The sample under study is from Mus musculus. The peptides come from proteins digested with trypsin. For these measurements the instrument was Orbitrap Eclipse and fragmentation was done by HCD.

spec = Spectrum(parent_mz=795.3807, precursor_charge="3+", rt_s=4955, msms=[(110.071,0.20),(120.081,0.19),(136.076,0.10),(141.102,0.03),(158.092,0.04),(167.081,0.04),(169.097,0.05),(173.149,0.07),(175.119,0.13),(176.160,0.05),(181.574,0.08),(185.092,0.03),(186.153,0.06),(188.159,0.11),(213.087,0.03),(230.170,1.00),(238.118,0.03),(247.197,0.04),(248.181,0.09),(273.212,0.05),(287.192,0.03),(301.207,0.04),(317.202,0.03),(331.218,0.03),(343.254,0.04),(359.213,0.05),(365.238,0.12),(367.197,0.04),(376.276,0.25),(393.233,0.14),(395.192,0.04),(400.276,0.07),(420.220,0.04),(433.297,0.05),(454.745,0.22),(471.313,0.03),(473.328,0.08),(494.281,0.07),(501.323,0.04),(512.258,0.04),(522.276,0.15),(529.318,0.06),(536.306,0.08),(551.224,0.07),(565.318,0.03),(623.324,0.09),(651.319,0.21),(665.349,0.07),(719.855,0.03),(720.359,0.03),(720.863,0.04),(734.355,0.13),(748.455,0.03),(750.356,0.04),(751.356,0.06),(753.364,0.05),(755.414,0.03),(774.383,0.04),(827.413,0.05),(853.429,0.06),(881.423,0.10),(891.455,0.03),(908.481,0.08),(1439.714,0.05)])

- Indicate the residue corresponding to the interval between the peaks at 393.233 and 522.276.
  The spacing of 129.043 matches glutamate (E), whose residue mass is 129.043.

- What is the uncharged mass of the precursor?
  Mass (neutral) 2383.120 Da, computed as (m/z − 1.00728) × 3.

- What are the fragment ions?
  y1 = 376.276; y2 = 536.306; y3 = 665.349; y5 = 908.481; y5++ = 454.745; y6++ = 512.258; y10 = 1439.714; y10++ = 720.359; b1 = 393.233; b2 = 522.276; b3 = 651.319; y5-NH3 = 891.455; b4-CH4SO = 734.355; b5-CH4SO = 881.423; a1 = 365.238; a2 = 494.281; a3 = 623.324; immonium F = 120.081; immonium Y = 136.076; cleaved tag = 230.170; y10++ iso1 = 720.863

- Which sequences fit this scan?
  {"(+229.16)-YEEM(+15.99)FPAFTDSREC(+57.02)K(+229.16)": "99%"}

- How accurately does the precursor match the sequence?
  The expected m/z is 795.3816, making the error -1.1 ppm.

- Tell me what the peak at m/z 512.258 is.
  It is y6++ at m/z 512.258: the last 6 residues (DSRECK), charge 2+.

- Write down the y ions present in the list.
  y1, y2, y3, y5, y6 and y10.

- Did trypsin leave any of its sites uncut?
  The enzyme failed to cut after R12, giving a count of 1.